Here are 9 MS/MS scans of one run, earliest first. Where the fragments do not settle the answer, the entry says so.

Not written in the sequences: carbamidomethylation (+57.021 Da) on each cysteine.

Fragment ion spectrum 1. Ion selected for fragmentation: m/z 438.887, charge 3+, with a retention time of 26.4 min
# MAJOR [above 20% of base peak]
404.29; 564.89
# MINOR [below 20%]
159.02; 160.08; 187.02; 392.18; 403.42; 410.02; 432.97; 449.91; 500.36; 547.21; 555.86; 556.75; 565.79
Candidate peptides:
1. SVETDWSVHVR (very likely, 90%)
Modifications: none; Molecular formula: C57H87N17O19; Calculated mass: 1313.6364 Da; Observed mass: 1313.639 Da; Order taken from the database: S1-V2, T4-D5, W6-R11
Assigned peaks: y9++ at 564.89, imm W at 159.02, y9-H2O++ at 555.86, b2 at 187.02, y8++ at 500.36, p-H2O+++ at 432.97, y6++ at 392.18

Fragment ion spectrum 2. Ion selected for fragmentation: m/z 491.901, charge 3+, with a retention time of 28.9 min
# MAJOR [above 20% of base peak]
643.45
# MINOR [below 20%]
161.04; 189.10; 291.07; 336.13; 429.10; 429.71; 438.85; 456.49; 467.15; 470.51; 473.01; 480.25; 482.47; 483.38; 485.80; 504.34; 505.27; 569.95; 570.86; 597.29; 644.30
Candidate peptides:
1. GMFMPEIAPDTHK (very likely, 90%)
Modifications: none; Molecular formula: C65H100N16O19S2; Calculated mass: 1472.6792 Da; Observed mass: 1472.681 Da; Order taken from the database: G1-M2, P5-K13
Assigned peaks: y11++ at 643.45, y10++ at 569.95, y9++ at 504.34, b2 at 189.10, a2 at 161.04

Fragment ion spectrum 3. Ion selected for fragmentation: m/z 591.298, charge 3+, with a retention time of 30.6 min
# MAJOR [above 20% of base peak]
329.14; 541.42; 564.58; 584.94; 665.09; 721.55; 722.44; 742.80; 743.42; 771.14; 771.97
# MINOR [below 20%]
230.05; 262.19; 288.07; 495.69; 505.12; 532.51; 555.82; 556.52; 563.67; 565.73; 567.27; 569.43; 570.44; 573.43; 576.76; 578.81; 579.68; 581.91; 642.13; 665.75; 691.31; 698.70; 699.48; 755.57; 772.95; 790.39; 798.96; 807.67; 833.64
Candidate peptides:
1. TGEPLYHALVWQDSR (near certain, 99%)
Modifications: none; Molecular formula: C80H118N22O24; Calculated mass: 1770.8689 Da; Protein: ATP:glycerol 3-phosphotransferase (glpK, A0AAC9QXP2); Observed mass: 1770.872 Da; Order taken from the database: T1-G2, P4-Y6, H7-L9, S14-R15
Assigned peaks: y12++ at 742.80, b10++ at 541.42, y9++ at 556.52, y5 at 691.31, b12++ at 698.70, y13++ at 807.67, b3 at 288.07, y12+++ at 495.69, y4 at 505.12, y2 at 262.19, y6 at 790.39

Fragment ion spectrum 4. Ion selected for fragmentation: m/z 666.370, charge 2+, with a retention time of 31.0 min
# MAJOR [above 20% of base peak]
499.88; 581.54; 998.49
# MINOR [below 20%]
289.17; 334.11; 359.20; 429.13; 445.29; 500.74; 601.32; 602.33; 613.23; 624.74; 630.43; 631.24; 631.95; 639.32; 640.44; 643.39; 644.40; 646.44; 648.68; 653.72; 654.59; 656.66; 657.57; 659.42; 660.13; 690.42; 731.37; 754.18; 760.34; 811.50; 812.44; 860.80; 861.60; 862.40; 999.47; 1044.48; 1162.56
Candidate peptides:
1. GIYPGLAETAALR (near certain, 99%)
Modifications: none; Molecular formula: C60H98N16O18; Calculated mass: 1330.7245 Da; Protein: Phenylalanine--tRNA ligase beta subunit (pheT, A0AAC9W4F7); Observed mass: 1330.725 Da; Order taken from the database: G1-I2, P4-L6, E8-A10, L12-R13
Assigned peaks: y10++ at 499.88, y11++ at 581.54, y10 at 998.49, p-H2O++ at 657.57, y10 13C at 999.47, y6 at 660.13, y7 at 731.37, b3 at 334.11, b6 at 601.32, y3 at 359.20, b11 at 1044.48

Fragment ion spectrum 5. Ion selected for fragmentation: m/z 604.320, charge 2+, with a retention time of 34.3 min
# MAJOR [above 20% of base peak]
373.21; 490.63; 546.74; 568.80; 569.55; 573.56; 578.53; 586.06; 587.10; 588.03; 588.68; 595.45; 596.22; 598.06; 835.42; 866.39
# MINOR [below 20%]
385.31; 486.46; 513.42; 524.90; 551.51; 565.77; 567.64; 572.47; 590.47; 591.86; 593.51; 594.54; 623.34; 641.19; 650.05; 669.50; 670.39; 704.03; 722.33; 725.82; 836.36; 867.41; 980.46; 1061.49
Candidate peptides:
1. DLLNEHLPEK (near certain, 99%)
Modifications: none; Molecular formula: C53H86N14O18; Calculated mass: 1206.6245 Da; Observed mass: 1206.625 Da; Order taken from the database: N4-E5, P8-E9
Assigned peaks: p-H2O++ at 595.45, y9++ at 546.74, y8++ at 490.63, b7 at 835.42, y3 at 373.21, y7 at 866.39, b7 13C at 836.36, b6 at 722.33, b9 at 1061.49, y4 at 486.46, y5 at 623.34

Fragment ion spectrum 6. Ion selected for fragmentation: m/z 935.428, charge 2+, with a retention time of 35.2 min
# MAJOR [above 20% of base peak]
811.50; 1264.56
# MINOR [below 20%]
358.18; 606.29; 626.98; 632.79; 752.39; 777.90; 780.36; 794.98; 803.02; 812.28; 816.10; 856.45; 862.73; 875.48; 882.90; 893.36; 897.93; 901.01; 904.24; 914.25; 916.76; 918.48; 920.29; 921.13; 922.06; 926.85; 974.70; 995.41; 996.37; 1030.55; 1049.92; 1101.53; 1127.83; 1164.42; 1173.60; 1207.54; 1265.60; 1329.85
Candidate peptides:
1. TFPEMPTAGWADEYVR (very likely, 90%)
Modifications: none; Molecular formula: C85H120N20O26S; Calculated mass: 1868.8403 Da; Observed mass: 1868.841 Da; Order taken from the database: T1-F2, P3-M5, P6-A8, G9-W10, A11-R16
Assigned peaks: y14++ at 811.50, y11 at 1264.56, y11 13C at 1265.60, y8 at 995.41, b9-H2O at 914.25, y7-H2O at 920.29, y6 at 752.39, y11++ at 632.79, b8 at 875.48, b5 at 606.29

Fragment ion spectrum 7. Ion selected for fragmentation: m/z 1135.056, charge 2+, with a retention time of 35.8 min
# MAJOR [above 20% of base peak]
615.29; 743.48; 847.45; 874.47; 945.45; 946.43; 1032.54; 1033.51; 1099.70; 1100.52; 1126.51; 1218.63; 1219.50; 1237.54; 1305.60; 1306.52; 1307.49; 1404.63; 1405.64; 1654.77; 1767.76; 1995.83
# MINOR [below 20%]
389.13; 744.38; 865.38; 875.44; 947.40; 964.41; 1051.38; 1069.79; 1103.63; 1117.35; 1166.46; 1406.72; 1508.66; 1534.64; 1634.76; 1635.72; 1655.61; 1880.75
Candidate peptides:
1. LTGEYATEVSDASAMQLLDVR (near certain, 99%)
Modifications: none; Molecular formula: C96H157N25O36S; Calculated mass: 2268.0944 Da; Observed mass: 2268.097 Da; Order taken from the database: L1-A6, T7-E8, V20-R21
Assigned peaks: y12 at 1305.60, y12 13C at 1306.52, y7 at 874.47, b9-H2O at 946.43, y8 at 945.45, y9 at 1032.54, y13 at 1404.63, y5 at 615.29, b12-H2O at 1219.50, b12 at 1237.54, y6 at 743.48, y13 13C at 1405.64, b19 at 1995.83, b8-H2O at 847.45, y11 at 1218.63, b16 at 1654.77, b17 at 1767.76, b10 at 1051.38, b18 at 1880.75, b16 13C at 1655.61, b8 at 865.38, y7 13C at 875.44, b15-H2O at 1508.66, y3 at 389.13, b9-H2O 13C at 947.40, y10 at 1103.63, y15 13C at 1635.72, y15 at 1634.76, b9 at 964.41, b11 at 1166.46, y6 13C at 744.38

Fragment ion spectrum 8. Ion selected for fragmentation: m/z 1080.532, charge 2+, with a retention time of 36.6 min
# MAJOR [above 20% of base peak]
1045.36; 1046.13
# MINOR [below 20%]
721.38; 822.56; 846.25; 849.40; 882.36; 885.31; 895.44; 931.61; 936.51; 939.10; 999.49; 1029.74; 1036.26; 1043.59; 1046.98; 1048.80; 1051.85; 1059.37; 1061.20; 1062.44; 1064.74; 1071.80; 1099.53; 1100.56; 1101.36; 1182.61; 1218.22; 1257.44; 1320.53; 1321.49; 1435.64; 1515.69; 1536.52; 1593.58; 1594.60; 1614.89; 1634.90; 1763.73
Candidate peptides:
1. GILLGLGTDGYTNDMIESYK (toss-up, 50%)
2. GILIGLGTDGYTNDMIESYK (toss-up, 50%)
The I/L forms fit the peaks equally well.
Observed mass: 2159.049 Da
Assigned peaks under the best match: y14 at 1593.58, y7 at 885.31, y13 at 1536.52, y11 at 1320.53, y14 13C at 1594.60, y11 13C at 1321.49, y12 at 1435.64, y8 at 999.49

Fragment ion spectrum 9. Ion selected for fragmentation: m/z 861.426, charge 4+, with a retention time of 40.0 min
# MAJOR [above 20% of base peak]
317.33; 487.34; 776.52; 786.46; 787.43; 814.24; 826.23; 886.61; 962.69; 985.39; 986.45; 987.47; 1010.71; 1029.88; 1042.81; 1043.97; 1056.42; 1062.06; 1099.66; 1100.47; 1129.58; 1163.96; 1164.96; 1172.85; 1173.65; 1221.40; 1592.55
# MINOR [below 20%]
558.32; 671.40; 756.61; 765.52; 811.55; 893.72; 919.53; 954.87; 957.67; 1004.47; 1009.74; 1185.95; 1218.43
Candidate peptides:
1. KCEVTFSYNSQNAQEGTIAESIQADLAAVGIK (very likely, 90%)
Modifications: only the fixed ones; Molecular formula: C147H236N40O53S; Calculated mass: 3441.6722 Da; Observed mass: 3441.675 Da; Order taken from the database: K1-A13, E15-I18, A19-E20, Q23-A24, A28-V29, I31-K32
Assigned peaks: b21-H2O++ at 1163.96, y10 at 985.39, y5 at 487.34, b9 or b20++ at 1129.58, b18++ at 1029.88, b21++ at 1172.85, y8 at 786.46, y3 at 317.33, b19-H2O++ or b19-NH3++ at 1056.42, b30++ at 1592.55, y6 at 558.32, y12 at 1185.95, y18++ at 893.72, y7 at 671.40, b6 or b13++ at 765.52, y19++ at 957.67

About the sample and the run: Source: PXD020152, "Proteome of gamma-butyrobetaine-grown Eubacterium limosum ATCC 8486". The sample is from Eubacterium limosum. Cells lysed (RIPA, urea/thiourea), TCA precipitated, reduced, alkylated, trypsin digested; online 2D LC (high-pH C18 in 8 fractions, then low-pH C18) on Orbitrap Fusion, data-dependent MS/MS. Sample details: strain: ATCC 8486; genome: CP019962.1; material: cells; treatment: gamma-butyrobetaine as growth substrate; dose: 50 mM; medium: defined anaerobic low salt medium. Proteolysis: trypsin. Tandem mass spectra were obtained on Orbitrap Fusion. Fragment tolerance: 0.5 m/z.